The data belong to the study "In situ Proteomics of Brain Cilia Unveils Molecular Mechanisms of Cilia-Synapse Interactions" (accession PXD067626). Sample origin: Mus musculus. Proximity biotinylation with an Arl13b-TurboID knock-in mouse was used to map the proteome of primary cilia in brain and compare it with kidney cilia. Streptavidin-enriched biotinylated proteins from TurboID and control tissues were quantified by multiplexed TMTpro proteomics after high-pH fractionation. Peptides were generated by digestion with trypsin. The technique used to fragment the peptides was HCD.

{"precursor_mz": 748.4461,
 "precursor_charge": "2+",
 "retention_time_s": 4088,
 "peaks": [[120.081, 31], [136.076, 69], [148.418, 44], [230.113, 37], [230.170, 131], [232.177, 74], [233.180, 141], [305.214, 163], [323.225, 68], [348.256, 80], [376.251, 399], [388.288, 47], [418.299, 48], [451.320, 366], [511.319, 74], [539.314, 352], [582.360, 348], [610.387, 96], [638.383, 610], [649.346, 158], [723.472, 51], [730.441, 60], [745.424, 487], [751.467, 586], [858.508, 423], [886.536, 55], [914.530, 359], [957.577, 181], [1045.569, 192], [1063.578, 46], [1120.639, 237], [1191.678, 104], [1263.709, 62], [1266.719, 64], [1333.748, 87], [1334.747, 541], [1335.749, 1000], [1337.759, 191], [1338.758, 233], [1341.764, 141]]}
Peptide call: [TMTpro]-AYVLYMK[TMTpro]
Conf.: confident, 99%
Mods: a TMTpro tag on the N-terminus and a TMTpro tag on K7; Formula: C59[13C]14H116N10[15N]4O16S; Theoretical neutral mass: 1494.8766 Da; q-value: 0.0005; Species: Mus musculus; Measured neutral mass: 1494.878 Da
Ion assignments:
y1: 451.320
y2: 582.360
y3: 745.424
y4: 858.508
y5: 957.577
y6: 1120.639
b1: 376.251
b2: 539.314
b3: 638.383
b4: 751.467
b5: 914.530
b6: 1045.569
a1: 348.256
a2: 511.319
a3: 610.387
a4: 723.472
a5: 886.536
Imm-Y: 136.076
tag ion: 305.214